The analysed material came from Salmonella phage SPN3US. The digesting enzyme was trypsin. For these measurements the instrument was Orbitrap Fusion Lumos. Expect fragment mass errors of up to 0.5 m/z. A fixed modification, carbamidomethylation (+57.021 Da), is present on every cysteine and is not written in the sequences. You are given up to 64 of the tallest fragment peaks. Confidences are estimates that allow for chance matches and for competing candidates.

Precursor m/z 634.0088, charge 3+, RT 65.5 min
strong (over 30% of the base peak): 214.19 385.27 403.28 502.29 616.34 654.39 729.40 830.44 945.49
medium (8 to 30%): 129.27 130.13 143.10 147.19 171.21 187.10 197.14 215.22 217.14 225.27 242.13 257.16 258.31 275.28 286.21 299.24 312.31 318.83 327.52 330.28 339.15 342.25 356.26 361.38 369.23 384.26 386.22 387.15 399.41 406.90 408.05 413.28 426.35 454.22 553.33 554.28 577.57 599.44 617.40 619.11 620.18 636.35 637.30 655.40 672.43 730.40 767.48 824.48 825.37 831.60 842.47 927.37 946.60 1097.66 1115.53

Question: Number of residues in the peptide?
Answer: It contains 17 residues.

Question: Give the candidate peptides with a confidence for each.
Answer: QINSQTLGLDTLNVQQK - firm

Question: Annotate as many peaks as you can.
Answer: 147.19 y1, 275.28 y2, 403.28 y3, 502.29 y4, 616.34 y5, 729.40 y6, 830.44 y7, 945.49 y8, 1115.53 y10, 242.13 b2, 356.26 b3, 672.43 b6, 842.47 b8, 257.16 y2-H2O, 385.27 y3-H2O, 339.15 b3-NH3, 654.39 b6-H2O, 214.19 a2, 617.40 y5 isotope, 655.40 b6-H2O isotope, 730.40 y6 isotope, 831.60 y7 isotope, 946.60 y8 isotope